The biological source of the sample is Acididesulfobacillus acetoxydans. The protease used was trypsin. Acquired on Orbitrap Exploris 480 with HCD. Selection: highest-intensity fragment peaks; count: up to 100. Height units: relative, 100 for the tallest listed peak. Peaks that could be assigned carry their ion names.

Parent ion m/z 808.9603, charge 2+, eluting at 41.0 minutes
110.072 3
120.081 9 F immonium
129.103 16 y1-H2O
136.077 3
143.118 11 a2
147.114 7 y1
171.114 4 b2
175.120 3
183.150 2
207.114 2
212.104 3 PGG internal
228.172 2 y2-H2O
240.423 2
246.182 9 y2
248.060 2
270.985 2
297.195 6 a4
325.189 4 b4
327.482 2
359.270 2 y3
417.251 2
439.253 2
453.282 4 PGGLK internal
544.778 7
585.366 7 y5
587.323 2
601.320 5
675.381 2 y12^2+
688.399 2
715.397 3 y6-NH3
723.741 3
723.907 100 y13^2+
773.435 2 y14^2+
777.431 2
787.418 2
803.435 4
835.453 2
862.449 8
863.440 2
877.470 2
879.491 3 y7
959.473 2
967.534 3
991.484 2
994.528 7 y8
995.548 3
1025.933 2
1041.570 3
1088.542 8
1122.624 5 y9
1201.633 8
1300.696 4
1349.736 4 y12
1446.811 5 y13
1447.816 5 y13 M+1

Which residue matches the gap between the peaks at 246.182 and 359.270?
The step is 113.088; leucine or isoleucine (L/I) has residue mass 113.084 and matches it.

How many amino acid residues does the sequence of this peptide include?
Length: 15 residues.

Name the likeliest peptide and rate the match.
AVPGGLKDFFPEIVK (prob. 99%)

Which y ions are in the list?
y1, y2, y3, y5, y7, y8, y9, y12, y13 and y14.

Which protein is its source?
Glycerol-3-phosphate dehydrogenase (DEACI_1302, A0A8S0W7E1), residues 122 to 136.

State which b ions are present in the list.
b2 and b4.